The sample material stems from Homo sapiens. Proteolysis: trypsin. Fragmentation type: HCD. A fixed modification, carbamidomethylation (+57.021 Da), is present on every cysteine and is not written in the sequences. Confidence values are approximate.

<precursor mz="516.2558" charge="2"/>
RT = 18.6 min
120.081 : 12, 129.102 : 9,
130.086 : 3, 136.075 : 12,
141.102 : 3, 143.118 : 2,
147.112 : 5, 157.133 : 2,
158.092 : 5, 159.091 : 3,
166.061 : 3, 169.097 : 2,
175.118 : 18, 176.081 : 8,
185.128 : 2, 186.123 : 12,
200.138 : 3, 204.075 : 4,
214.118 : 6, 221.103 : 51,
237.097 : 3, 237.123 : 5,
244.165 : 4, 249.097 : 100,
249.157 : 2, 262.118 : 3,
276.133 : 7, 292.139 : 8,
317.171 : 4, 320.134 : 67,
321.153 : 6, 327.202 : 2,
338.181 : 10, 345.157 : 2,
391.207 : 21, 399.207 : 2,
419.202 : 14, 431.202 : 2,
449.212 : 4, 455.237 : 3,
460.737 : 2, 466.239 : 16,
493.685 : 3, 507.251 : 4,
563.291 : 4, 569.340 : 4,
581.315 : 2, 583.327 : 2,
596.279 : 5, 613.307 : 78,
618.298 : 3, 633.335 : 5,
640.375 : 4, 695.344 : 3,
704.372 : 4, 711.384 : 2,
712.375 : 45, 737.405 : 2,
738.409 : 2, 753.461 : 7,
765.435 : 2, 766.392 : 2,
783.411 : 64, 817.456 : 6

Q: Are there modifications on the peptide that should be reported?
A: Yes. Reportable: cyclisation to pyroglutamate on the N-terminus.

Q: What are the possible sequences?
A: [-17.0265]-QHAVFQYR (near certain, 99%)

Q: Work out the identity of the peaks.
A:
120.081 → imm F
136.075 → imm Y
158.092 → y1-NH3
175.118 → y1
221.103 → a2
249.097 → b2
276.133 → internal FQ
292.139 → a3
320.134 → b3
321.153 → y2-NH3
338.181 → y2
391.207 → a4
419.202 → b4
449.212 → y3-NH3
455.237 → internal HAVF
460.737 → y7(2+)
466.239 → y3
507.251 → precursor-H2O(2+)
596.279 → y4-NH3
613.307 → y4
695.344 → y5-NH3
712.375 → y5
766.392 → y6-NH3
783.411 → y6

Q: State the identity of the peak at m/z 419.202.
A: That peak, m/z 419.202, is b4: the first 4 residues (QHAV), charge 1+.

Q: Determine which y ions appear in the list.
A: y1, y2, y3, y4, y5, y6 and y7.